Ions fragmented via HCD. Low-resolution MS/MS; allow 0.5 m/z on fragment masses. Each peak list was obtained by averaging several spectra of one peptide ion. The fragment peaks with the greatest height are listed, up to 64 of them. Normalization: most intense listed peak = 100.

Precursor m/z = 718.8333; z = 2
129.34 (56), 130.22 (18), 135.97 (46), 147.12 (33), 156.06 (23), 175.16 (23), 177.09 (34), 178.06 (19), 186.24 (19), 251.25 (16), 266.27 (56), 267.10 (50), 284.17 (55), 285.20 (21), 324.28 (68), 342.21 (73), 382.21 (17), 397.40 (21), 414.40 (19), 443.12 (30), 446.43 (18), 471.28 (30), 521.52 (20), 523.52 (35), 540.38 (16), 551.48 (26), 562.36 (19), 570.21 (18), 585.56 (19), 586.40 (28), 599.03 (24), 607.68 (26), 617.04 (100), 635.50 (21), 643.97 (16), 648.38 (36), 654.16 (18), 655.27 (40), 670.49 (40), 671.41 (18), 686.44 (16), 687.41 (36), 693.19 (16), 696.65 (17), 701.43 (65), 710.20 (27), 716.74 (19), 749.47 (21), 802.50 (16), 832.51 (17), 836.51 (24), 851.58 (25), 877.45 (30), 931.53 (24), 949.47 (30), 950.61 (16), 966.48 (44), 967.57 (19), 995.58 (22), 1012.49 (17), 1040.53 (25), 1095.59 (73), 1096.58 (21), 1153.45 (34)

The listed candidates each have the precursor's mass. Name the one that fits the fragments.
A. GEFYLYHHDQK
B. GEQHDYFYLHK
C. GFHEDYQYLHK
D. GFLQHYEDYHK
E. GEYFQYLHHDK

GFHEDYQYLHK, labeled C.

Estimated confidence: 0.99
Peaks accounted for: [(617.04, "y9^2+"), (342.21, "b3"), (1095.59, "y8"), (324.28, "b3-H2O"), (266.27, "y2-H2O"), (284.17, "y2"), (135.97, "Imm-Y"), (966.48, "y7"), (177.09, "a2"), (1153.45, "b9"), (147.12, "y1"), (471.28, "b4"), (949.47, "y7-NH3"), (877.45, "b7"), (586.40, "b5"), (1040.53, "b8"), (851.58, "y6"), (397.40, "y3"), (749.47, "b6"), (1096.58, "y8 isotope"), (967.57, "y7 isotope"), (1012.49, "a8"), (950.61, "y7-NH3 isotope")]